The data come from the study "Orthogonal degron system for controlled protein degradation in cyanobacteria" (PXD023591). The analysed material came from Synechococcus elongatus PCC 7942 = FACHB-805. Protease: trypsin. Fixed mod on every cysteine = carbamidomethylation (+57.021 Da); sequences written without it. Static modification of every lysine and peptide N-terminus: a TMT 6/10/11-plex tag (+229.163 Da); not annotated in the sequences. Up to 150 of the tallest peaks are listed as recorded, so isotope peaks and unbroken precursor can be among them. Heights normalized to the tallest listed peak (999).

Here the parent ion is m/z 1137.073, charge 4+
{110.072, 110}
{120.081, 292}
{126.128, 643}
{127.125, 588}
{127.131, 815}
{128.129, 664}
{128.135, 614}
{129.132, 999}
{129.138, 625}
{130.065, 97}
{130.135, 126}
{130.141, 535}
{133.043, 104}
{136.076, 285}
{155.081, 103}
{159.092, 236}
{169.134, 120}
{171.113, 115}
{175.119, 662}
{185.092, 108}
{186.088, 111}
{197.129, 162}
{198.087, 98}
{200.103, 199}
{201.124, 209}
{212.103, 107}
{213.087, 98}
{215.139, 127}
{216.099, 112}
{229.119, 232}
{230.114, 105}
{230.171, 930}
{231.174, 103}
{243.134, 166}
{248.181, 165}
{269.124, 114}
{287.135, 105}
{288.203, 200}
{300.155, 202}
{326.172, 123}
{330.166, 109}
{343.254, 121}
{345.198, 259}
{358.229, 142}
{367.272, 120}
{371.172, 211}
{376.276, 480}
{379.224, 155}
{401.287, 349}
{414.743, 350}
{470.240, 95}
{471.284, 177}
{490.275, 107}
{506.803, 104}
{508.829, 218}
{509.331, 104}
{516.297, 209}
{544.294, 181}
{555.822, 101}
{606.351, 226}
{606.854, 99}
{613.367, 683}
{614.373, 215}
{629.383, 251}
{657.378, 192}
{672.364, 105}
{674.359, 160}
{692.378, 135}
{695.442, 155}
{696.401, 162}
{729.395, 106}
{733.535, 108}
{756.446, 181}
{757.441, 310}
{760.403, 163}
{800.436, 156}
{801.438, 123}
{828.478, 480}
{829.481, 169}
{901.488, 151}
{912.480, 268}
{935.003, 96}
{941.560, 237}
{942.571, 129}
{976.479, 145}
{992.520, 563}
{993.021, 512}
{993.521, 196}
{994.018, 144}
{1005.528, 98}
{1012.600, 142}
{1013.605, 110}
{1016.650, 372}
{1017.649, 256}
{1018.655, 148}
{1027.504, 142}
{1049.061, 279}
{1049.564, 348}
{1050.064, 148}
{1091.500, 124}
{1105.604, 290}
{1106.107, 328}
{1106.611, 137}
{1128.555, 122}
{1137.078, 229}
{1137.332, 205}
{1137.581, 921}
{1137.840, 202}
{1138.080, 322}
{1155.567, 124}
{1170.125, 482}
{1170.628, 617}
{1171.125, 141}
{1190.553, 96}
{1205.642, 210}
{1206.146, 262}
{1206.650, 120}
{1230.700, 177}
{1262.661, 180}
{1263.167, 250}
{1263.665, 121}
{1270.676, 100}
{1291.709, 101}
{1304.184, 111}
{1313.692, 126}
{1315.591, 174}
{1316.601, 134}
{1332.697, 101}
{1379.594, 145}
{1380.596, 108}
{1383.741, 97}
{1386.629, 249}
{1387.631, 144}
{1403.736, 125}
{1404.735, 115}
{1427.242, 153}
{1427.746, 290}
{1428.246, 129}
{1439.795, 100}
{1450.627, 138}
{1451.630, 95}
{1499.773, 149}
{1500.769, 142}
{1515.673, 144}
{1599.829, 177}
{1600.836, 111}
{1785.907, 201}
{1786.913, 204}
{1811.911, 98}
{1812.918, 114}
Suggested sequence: SQALQAIAQAIDSARDDILEANTLDLEACQDSEM[+15.9949]PDLLR
Match confidence: high, 90%
Elemental formula: C186[13C]4H315N52[15N]O71S2; Theoretical neutral mass: 4544.2213 Da; Matched intensity: 60%; Bond coverage: 24 of 38; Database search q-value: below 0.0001; From protein: Gamma-glutamyl phosphate reductase (proA, Q31KZ6); Protein positions: 28-66; Protein's organism: Synechococcus elongatus; Stretches of unproven order: S1-A3, Q9-D12, S13-D16, T23-D25, L26-E27, C29-Q30, S32-E33, P35-D36
Fragment assignments: 129.132 reporter | 230.171 tag ion | 127.131 reporter | 613.367 y(5) | 128.129 reporter | 175.119 y(1) | 126.128 reporter | 129.138 reporter | 1170.628 b(20)(2+)+i | 128.135 reporter | 127.125 reporter | 992.520 b(17)(2+) | 130.141 reporter | 993.021 b(17)(2+)+i | 1170.125 b(20)(2+) | 828.478 b(6) | 401.287 y(3) | 1049.564 b(18)(2+)+i | 1106.107 b(19)(2+)+i | 757.441 b(5) | 1105.604 b(19)(2+) | 1427.746 b(25)(2+)+i | 1049.061 b(18)(2+) | 912.480 y(8)-CH4SO | 1206.146 b(21)(2+)+i | 629.383 b(4) | 1263.167 b(22)(2+)+i | 1386.629 y(12)-CH4SO | 941.560 b(7) | 614.373 y(5)+i | 1205.642 b(21)(2+) | 516.297 b(3) | 300.155 int. AID | 288.203 y(2) | 993.521 b(17)(2+)+2i | 1262.661 b(22)(2+) | 1315.591 y(11)-CH4SO | 829.481 b(6)+i | 760.403 y(6) | 696.401 y(6)-CH4SO | 1427.242 b(25)(2+) | 1050.064 b(18)(2+)+2i | 976.479 y(8) | 1379.594 y(11) | 1515.673 y(13)-CH4SO | 994.018 b(17)(2+)+3i | 1387.631 y(12)-CH4SO+i | 1027.504 y(9)-CH4SO | 1012.600 b(8) | 1171.125 b(20)(2+)+2i | 1450.627 y(12) | 1106.611 b(19)(2+)+2i | 1316.601 y(11)-CH4SO+i | 1428.246 b(25)(2+)+2i | 942.571 b(7)+i | 130.135 reporter | 1155.567 y(10)-CH4SO | 1091.500 y(9) | 326.172 int. PDL | 1263.665 b(22)(2+)+2i | 1206.650 b(21)(2+)+2i | 269.124 int. ANT-H2O | 1304.184 b(23)-H2O(2+) | 1013.605 b(8)+i | 330.166 int. TLD | 1380.596 y(11)+i | 287.135 int. ANT | 133.043 C(cam) immonium | 231.174 tag ion+i | 1439.795 b(12) | 935.003 b(16)(2+) | 1451.630 y(12)+i